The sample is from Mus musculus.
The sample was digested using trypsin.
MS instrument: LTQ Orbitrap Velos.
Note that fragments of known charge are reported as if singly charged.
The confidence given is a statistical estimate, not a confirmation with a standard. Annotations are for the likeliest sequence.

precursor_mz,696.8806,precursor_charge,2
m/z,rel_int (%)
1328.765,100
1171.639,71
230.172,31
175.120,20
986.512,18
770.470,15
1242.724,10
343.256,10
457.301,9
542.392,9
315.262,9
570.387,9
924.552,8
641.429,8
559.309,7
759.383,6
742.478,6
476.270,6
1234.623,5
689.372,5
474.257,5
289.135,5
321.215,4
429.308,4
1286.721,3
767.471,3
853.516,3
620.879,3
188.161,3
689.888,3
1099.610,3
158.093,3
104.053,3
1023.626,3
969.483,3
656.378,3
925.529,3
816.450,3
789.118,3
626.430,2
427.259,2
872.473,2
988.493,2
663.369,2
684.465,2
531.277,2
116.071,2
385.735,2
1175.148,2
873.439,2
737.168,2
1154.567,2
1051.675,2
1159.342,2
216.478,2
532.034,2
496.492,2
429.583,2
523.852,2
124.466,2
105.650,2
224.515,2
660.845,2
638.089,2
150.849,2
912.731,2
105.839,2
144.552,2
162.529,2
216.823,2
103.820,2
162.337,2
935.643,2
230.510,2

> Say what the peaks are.
104.053  immonium M
158.093  y1-NH3+
175.120  y1+
230.172  whole tag
289.135  y2-NH3+
315.262  a1+
343.256  b1+
429.308  a2+
457.301  b2+
476.270  y4+
542.392  a3+
559.309  y5-CH4SO+
570.387  b3+
641.429  b4+
742.478  a5+
770.470  b5+
872.473  y8-CH4SO+
986.512  y9-CH4SO+

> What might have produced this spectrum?
(+229.16)-INIAEM(+15.99)AVMR
How sure: very strong

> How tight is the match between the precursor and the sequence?
The computed m/z is 696.8807; the error is therefore -0.1 ppm.